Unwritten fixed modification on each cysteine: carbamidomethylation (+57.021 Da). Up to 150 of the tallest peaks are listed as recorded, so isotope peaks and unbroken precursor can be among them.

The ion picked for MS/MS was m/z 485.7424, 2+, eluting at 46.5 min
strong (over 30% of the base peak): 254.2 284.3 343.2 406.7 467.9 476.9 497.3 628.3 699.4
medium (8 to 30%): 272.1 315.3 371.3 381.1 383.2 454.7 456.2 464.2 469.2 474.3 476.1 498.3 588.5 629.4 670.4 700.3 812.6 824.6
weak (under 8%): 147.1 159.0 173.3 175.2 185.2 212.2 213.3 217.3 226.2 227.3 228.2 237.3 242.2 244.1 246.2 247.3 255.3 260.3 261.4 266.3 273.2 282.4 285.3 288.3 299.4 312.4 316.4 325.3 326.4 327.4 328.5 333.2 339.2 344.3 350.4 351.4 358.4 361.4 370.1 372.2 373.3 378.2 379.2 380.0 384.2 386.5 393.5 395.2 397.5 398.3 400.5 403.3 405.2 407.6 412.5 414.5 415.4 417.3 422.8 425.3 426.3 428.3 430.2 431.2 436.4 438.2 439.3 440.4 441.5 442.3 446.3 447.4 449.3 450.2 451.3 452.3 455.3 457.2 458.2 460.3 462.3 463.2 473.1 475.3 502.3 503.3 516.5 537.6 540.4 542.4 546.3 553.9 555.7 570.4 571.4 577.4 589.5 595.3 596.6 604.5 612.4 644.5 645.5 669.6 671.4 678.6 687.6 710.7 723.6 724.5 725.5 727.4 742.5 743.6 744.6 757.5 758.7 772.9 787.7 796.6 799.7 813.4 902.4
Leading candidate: GTLAMNVHQ [confident, 99%]
Elemental formula: C40H67N13O13S
Precursor error: +0.0 ppm
Share of listed intensity explained: 54%
Backbone bonds with an ion: 7 of 8
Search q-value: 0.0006
Protein match: Inosine-5'-monophosphate dehydrogenase (guaB, Q1D5W4)
Position in protein: 423-431
Measured neutral mass: 969.470 Da
Order taken from the database: G1-T2
Explained peaks: y_1 = 147.1, b_3-H2O = 254.2, b_3 = 272.1, y_2 = 284.3, b_4-H2O = 325.3, b_4 = 343.2, y_3 = 383.2, y_3+i = 384.2, y_7²⁺ = 406.7, b_5-H2O = 456.2, b_5 = 474.3, b_5+i = 475.3, precursor-H2O²⁺ = 476.9, y_4 = 497.3, y_4+i = 498.3, y_5 = 628.3, y_5+i = 629.4, b_7-NH3 = 670.4, b_7-NH3+i = 671.4, y_6 = 699.4, y_6+i = 700.3, y_7 = 812.6, y_7+i = 813.4

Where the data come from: The analysed material came from Myxococcus xanthus DK 1622. Conditions of this sample: strain: DK1622; material: colony cells from interaction zone; medium: CTT agar (1.5%); pairing: wild type with wild type (non-boundary); genotype: wild type. The digest was prepared with trypsin. Mass spectrometer: LTQ Orbitrap Velos. Fragmentation method: CID. MS2 resolution: low (0.5 m/z tolerance).